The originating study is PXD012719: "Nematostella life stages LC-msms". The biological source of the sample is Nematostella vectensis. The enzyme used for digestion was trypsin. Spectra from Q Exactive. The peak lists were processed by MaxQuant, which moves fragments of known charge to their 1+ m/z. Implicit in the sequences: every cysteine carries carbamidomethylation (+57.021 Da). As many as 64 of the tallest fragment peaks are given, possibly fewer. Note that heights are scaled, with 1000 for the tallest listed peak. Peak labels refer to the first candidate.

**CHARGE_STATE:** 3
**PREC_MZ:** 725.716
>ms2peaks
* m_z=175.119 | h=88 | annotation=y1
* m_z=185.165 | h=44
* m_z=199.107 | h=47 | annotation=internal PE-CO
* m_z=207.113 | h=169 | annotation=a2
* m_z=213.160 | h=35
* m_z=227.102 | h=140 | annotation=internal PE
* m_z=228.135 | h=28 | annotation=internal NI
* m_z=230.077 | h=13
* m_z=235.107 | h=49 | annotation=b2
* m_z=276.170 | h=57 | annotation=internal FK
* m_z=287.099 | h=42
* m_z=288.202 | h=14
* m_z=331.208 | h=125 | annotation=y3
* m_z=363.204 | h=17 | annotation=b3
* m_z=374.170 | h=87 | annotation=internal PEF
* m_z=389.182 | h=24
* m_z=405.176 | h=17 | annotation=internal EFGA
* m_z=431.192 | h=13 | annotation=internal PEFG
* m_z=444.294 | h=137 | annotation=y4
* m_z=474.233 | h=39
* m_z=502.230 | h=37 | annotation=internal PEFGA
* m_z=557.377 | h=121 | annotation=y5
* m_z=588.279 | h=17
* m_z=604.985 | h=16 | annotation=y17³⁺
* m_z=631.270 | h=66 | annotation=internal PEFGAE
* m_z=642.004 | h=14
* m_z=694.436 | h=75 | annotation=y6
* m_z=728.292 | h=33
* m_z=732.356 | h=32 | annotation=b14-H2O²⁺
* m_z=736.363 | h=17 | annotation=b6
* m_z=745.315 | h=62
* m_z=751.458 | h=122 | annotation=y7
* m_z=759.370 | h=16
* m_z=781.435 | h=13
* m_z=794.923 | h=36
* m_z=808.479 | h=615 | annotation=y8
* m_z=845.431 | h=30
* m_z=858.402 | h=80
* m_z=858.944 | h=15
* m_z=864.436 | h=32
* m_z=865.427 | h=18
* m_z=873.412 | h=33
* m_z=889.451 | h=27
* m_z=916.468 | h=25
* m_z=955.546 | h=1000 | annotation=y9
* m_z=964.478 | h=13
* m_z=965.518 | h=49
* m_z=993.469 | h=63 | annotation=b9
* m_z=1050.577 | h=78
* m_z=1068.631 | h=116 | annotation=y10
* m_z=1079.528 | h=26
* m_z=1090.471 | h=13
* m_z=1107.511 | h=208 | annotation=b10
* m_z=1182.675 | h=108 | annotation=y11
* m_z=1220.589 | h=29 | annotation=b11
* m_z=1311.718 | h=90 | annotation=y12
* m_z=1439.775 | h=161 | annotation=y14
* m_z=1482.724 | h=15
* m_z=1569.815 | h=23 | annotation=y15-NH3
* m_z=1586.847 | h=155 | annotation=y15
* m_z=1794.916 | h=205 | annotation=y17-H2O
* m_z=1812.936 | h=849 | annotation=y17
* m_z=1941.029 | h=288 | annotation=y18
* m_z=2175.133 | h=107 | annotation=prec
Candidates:
1. SFKPEFGAENIFGGHLLGVR (confidence 99%)
Chemical formula: C101H151N27O27; Monoisotopic mass: 2174.1273 Da; Backbone bonds with an ion: 15 of 19; Protein's organism: Nematostella vectensis; Order not shown by the fragments: S1-F2, P4-E5, G7-A8, G18-V19